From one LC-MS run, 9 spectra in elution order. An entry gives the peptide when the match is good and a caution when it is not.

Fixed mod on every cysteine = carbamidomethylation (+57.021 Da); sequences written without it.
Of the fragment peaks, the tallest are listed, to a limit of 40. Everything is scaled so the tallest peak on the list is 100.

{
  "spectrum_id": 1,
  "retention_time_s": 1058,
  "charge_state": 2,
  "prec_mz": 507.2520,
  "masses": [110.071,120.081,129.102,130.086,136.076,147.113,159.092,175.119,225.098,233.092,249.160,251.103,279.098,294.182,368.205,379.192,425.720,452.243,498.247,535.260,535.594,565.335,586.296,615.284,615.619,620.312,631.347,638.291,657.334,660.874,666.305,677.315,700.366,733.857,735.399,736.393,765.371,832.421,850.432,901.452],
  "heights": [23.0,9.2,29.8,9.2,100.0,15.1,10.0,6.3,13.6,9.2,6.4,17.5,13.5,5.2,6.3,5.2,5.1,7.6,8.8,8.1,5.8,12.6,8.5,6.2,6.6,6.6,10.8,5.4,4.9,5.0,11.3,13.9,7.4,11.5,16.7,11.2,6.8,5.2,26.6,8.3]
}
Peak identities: nothing assigned
Peptide: no reliable match

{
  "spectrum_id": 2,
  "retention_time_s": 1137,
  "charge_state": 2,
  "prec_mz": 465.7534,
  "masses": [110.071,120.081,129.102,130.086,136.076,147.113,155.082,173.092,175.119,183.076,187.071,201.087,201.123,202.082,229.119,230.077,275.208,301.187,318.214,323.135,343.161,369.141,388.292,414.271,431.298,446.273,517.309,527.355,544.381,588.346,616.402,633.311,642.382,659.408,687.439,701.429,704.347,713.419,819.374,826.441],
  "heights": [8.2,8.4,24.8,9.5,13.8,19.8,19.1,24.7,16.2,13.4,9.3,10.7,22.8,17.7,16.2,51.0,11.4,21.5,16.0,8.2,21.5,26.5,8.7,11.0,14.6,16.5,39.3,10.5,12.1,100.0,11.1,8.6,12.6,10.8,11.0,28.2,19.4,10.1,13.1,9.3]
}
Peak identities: y1 175.12 | y4 446.27 | y5 517.31 | y6 588.35 | y7 701.43 | b2 230.08 | b3 343.16 | a2 202.08
Peptide: NDIAAAVTR - moderate, 80%; alternatively something unlisted - very weak, 20%

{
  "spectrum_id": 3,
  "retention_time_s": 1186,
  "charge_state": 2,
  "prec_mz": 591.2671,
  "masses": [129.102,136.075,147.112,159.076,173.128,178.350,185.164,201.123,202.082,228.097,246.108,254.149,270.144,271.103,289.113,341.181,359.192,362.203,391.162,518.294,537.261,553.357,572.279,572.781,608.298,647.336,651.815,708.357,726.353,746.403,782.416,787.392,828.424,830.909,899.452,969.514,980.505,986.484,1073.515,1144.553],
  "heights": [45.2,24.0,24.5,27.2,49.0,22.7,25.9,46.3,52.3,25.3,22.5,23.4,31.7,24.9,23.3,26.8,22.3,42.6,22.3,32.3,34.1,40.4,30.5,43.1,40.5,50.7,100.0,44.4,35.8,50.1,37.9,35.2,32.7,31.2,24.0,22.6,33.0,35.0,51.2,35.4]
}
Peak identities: nothing assigned
Peptide: unassigned
Seems to contain ions of: SNSFVEGVSQK/2 at m/z 591.29, with y1 147.11 | b2 202.08 | b3 289.11 | y3 362.20 | y5 518.29 | y6 647.34 | y7 746.40 | y9 980.51

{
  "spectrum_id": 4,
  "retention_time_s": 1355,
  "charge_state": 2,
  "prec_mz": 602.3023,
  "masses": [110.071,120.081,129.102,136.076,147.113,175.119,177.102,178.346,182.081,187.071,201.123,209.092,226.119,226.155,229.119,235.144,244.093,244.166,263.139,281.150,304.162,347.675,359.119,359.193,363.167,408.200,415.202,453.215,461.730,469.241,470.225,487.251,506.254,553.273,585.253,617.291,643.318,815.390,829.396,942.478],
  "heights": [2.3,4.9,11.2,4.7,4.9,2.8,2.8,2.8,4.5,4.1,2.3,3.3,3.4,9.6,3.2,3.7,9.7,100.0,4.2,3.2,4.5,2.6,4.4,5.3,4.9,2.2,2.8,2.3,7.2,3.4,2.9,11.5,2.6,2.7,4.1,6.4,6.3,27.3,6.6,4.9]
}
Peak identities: nothing assigned
Peptide: unknown

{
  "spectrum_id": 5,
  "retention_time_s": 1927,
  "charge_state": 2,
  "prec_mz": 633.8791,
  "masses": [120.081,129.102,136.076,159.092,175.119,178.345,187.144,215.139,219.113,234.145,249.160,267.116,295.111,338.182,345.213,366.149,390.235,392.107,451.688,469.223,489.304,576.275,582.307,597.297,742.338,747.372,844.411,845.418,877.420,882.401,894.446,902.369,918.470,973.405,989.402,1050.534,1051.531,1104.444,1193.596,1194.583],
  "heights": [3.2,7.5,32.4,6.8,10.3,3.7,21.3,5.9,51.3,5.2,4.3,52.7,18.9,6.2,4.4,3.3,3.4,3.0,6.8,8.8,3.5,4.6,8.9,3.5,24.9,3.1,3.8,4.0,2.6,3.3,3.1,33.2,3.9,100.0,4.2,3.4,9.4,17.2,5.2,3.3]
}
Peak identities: nothing assigned
Peptide: none found
Seems to contain ions of: YMACCLMYR/2 at m/z 634.26, with y1 175.12 | b2 295.11 | y2 338.18 | b3 366.15 | y3 469.22 | y4 582.31 | y5 742.34 | y6 902.37 | y7 973.41 | y8 1104.44

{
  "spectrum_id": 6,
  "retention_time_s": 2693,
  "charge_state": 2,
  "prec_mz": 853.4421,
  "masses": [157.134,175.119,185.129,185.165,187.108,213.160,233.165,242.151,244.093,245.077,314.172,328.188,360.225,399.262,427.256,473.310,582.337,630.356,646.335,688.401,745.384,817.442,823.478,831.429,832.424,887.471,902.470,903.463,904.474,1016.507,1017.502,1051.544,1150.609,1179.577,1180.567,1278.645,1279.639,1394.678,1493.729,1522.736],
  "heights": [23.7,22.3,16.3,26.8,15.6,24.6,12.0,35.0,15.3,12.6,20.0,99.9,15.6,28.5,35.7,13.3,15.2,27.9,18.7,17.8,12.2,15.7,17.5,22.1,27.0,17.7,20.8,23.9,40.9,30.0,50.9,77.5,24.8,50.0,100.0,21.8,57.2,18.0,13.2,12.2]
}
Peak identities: nothing assigned
Peptide: not identified
Seems to contain ions of: ALGADEVFSESQLNVK/2 at m/z 853.94, with b2 185.13 | b3 242.15 | y3 360.23 | y4 473.31 | y6 688.40 | y7 817.44 | y8 904.47 | y9 1051.54 | y10 1150.61 | y12 1394.68 | y14 1522.74

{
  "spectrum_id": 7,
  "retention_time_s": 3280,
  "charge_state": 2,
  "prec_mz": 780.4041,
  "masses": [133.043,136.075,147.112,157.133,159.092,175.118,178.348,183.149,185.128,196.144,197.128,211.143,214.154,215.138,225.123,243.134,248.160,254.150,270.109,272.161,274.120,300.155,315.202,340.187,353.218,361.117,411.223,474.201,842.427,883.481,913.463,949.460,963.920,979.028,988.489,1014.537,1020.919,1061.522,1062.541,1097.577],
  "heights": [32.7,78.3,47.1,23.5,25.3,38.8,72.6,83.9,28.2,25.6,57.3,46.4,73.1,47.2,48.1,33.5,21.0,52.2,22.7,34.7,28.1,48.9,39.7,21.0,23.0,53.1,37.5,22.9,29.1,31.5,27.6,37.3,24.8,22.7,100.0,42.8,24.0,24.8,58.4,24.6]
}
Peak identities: nothing assigned
Peptide: no peptide assigned

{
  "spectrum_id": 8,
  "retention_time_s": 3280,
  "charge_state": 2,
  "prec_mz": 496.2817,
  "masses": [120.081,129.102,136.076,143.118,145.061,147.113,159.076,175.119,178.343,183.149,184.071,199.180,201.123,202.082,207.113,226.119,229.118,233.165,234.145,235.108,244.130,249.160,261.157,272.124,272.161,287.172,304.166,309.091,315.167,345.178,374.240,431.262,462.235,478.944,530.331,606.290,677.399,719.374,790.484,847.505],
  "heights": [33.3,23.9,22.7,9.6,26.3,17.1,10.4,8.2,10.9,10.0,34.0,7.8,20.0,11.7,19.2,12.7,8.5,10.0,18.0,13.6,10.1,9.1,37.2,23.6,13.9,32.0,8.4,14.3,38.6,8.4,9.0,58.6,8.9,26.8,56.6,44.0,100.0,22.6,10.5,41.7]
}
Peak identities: y1 175.12 | y2 304.17 | y4 530.33 | y5 677.40 | b3 315.17 | b4 462.24 | a2 159.08 | a3 287.17 | imm(F) 120.08
Peptide: EGKFILER - weak, 40%; alternatively something unlisted - weak, 60%

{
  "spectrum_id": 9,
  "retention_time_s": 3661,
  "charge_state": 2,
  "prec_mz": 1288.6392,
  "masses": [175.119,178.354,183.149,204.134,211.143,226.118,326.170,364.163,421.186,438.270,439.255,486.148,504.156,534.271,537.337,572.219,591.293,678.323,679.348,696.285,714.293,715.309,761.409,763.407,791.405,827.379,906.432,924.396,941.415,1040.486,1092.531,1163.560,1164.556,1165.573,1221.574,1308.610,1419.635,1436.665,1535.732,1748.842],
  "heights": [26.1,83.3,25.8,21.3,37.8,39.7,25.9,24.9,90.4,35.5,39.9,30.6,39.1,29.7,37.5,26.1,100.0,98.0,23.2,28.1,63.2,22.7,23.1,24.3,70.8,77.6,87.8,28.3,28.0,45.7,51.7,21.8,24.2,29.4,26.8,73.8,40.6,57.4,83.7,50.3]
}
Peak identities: nothing assigned
Peptide: unassigned
Seems to contain ions of: DGTDDPLLNVVQSESVDLSGLGCGK/2 at m/z 1288.12, with y2 204.13 | y3 364.16 | y4 421.19 | b5 504.16 | y5 534.27 | y6 591.29 | y7 678.32 | b7 714.29 | y8 791.41 | b8 827.38 | y9 906.43 | b9 941.42 | b10 1040.49 | y11 1092.53 | y12 1221.57 | y13 1308.61 | y14 1436.67 | y15 1535.73 | y17 1748.84

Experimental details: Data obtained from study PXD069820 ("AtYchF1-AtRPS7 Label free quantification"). The analysed material came from Arabidopsis thaliana. Label-free proteomics of Arabidopsis seedlings overexpressing AtYchF1 or AtRPS7 in their respective knockdown mutant backgrounds. Lines expressing interaction-deficient mutant forms are included to assess the functional significance of the YchF1–RPS7 interaction, with Columbia wild type as a control. Conditions of this sample: material: whole seedlings; time: 11 days old. The digest was prepared with trypsin. Acquisition details: instrument Orbitrap Fusion Lumos, fragmentation HCD.